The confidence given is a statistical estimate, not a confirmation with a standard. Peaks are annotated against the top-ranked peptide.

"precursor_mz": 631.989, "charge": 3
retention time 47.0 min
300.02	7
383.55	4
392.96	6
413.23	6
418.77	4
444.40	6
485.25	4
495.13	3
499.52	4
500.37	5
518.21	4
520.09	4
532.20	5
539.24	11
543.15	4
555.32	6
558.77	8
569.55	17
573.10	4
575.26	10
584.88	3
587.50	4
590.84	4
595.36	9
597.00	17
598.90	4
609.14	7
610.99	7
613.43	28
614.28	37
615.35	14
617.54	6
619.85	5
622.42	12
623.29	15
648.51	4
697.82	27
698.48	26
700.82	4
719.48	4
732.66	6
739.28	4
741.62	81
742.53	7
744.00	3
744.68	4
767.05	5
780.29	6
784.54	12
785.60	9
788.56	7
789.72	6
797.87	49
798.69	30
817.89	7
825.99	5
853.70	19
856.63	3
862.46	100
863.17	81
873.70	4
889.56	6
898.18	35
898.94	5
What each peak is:
300.02: b3
413.23: b4
500.37: b5
539.24: b6-18
697.82: y13^2
741.62: y14^2
797.87: y15^2
853.70: y16-18^2
862.46: y16^2
898.18: y17^2
Possible peptides:
#1 VAELSGDAISDIIDNHPK [98%]
Calculated monoisotopic mass: 1892.9480 Da
Bonds covered: 5 of 17
Precursor neutral mass: 1892.945 Da
Residues whose order the peaks leave open: G6-K18

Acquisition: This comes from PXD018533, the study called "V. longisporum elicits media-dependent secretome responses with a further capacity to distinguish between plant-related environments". The biological material was derived from Verticillium longisporum. Recorded for this sample: strain: Vl43; material: culture supernatant (exoproteome); medium: simulated xylem medium; time: 4 days in test medium after 4 days pre-culture. Protease: trypsin. Instrument: LTQ Orbitrap Velos (fragmentation by CID). Fragments were measured at unit resolution, so match them within 0.5 m/z.